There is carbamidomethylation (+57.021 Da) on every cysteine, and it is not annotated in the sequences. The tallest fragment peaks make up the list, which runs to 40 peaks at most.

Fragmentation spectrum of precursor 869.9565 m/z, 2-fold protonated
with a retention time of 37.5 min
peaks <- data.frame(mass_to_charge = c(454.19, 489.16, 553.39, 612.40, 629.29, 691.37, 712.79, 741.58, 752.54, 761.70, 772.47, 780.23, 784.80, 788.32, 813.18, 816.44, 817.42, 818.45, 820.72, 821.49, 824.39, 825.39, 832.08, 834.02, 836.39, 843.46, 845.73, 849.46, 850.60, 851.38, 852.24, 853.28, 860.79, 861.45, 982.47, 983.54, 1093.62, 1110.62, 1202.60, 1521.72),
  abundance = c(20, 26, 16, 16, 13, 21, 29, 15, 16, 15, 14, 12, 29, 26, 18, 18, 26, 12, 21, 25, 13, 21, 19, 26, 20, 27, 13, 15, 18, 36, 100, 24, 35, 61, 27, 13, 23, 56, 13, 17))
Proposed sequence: IGSGSNIQDNSLVHVAK - 0.99
Precursor error: -1.4 ppm
Explained intensity: 31%
Bonds covered: 8 of 16
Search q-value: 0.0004
Stretches of unproven order: I1-G2, S5-I7, D9-L12, H14-V15, A16-K17
Fragment ions: y4 = 454.19 | y5 = 553.39 | y11++ or b7-NH3 = 612.40 | b7 = 629.29 | y13++ = 712.79 | y14++ = 741.58 | y15++ = 784.80 | y8-H2O = 849.46 | precursor-H2O++ = 860.79 | y9 = 982.47 | y9 13C = 983.54 | y10 = 1110.62 | b15 = 1521.72

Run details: The enzyme used for digestion was trypsin. The fragmentation method was CID. Fragment tolerance: 0.5 m/z.